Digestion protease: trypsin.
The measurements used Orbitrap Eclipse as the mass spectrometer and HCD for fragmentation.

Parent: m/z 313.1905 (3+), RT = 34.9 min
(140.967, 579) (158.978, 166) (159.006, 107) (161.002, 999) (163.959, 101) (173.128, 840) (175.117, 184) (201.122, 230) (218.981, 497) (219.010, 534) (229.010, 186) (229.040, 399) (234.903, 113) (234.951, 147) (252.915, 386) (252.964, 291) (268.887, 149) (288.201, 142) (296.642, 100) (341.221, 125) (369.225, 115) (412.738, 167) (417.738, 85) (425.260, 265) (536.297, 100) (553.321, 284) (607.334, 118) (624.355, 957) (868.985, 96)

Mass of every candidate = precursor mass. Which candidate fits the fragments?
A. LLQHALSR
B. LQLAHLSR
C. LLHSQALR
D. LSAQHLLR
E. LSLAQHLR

Pick E, LSLAQHLR. b and y ion matches: 2 for A, 2 for B, 3 for C, 5 for D and 8 for E.

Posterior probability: 0.99
Assigned peaks:
624.355 → y5
173.128 → a2
553.321 → y4
425.260 → y3
201.122 → b2
175.117 → y1
412.738 → y7²⁺
288.201 → y2
607.334 → y5-NH3
369.225 → y6²⁺
536.297 → y4-NH3